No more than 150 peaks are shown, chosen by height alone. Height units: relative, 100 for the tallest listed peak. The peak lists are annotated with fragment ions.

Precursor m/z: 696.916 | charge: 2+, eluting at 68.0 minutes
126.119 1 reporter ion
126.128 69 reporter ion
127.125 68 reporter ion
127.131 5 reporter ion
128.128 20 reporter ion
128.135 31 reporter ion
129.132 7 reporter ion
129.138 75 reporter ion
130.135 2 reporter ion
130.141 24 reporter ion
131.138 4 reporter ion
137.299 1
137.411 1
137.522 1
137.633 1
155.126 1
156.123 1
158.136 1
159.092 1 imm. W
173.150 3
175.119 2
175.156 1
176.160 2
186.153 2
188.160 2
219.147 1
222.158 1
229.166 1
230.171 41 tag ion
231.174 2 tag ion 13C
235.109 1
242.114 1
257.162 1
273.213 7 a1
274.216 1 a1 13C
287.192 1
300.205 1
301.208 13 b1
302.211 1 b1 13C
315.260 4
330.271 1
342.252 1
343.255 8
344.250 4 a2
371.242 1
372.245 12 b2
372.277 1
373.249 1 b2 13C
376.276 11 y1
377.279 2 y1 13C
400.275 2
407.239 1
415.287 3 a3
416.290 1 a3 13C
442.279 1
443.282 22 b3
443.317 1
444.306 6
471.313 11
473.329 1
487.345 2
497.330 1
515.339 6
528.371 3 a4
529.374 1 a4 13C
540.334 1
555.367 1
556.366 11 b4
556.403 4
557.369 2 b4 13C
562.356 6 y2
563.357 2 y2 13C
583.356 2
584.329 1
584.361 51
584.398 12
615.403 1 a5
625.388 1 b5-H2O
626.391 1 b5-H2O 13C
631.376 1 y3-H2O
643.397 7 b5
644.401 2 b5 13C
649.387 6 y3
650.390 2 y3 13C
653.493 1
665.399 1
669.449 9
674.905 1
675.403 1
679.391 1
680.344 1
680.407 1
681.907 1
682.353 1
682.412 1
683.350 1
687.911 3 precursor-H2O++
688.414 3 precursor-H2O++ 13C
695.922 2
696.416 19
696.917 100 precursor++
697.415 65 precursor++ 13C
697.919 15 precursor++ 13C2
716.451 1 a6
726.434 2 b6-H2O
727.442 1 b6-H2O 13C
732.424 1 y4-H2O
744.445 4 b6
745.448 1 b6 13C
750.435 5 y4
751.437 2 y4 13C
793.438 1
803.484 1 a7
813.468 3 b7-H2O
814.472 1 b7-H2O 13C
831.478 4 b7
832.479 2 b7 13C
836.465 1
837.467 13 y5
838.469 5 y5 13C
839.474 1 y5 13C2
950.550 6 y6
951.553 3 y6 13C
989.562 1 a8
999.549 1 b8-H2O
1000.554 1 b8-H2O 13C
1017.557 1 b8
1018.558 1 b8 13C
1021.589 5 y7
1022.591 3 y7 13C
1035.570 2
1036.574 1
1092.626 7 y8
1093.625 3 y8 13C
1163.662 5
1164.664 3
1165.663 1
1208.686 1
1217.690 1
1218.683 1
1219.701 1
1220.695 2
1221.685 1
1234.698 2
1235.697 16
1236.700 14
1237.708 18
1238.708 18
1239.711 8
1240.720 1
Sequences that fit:
1) [TMT6plex]-AAAISTSWK[TMT6plex]: 99%
PTMs: a TMT 6/10/11-plex tag on the N-terminus and a TMT 6/10/11-plex tag on K9; Elemental formula: C58[13C]8H107N13[15N]2O17; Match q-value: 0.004; Measured neutral mass: 1391.817 Da; Specificity: one end was not made by the enzyme

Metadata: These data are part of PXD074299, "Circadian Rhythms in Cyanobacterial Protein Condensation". Organism(s): Synechococcus elongatus PCC 7942 = FACHB-805. Conditions of this sample: strain: PCC 7942; time: dusk; extract: soluble supernatant fraction. Proteins were cut into peptides with trypsin. Note that the data were acquired on Orbitrap Fusion Lumos with HCD fragmentation.